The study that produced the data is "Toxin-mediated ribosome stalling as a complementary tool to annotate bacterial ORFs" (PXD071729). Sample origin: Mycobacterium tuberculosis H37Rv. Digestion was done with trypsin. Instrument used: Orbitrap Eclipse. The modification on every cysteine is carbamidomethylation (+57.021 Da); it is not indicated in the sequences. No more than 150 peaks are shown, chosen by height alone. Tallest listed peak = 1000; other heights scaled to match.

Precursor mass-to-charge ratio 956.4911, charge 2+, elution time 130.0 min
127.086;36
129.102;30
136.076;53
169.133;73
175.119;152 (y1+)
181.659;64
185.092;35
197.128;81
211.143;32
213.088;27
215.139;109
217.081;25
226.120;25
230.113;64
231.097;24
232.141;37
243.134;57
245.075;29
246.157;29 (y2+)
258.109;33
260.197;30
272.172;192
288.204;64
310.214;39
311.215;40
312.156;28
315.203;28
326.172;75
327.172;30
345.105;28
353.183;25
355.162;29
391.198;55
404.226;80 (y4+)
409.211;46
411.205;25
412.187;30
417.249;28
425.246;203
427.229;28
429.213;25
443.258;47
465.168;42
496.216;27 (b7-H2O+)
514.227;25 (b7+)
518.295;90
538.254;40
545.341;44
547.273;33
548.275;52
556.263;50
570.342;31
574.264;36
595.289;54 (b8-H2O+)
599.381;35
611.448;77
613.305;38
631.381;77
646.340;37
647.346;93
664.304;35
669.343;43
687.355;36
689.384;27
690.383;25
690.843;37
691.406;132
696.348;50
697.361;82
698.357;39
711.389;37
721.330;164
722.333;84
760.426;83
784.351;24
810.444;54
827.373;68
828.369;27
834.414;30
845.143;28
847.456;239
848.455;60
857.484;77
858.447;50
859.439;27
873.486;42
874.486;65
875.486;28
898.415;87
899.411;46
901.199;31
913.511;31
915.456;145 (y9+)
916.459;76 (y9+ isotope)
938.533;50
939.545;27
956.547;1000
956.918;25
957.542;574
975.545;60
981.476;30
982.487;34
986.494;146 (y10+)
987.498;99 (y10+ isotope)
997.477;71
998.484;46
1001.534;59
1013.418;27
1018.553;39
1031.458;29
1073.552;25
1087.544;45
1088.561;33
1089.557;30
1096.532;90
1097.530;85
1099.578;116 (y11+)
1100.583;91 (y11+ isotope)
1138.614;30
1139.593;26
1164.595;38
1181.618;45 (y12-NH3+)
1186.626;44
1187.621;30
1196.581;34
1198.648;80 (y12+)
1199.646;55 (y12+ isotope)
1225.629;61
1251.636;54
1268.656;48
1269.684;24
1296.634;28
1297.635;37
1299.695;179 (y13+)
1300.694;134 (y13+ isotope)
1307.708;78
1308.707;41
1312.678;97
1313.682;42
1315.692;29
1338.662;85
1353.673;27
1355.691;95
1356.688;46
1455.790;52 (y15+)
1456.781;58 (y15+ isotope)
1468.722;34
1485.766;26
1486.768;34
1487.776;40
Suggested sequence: GGADGVGVTVIAGPLEDTGAR
Conf.: 0.99
Lower-ranked matches: nothing close
Mods: none | Mass error: -1.1 ppm | Bonds covered: 10 of 20 | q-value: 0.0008
Likely co-fragmented peptide: EIDEETVDFIPNYDGR (2+), giving 232.141 y2+, 243.134 b2+, 721.330 y6+, 834.414 y7+, 981.476 y8+, 1296.634 y11+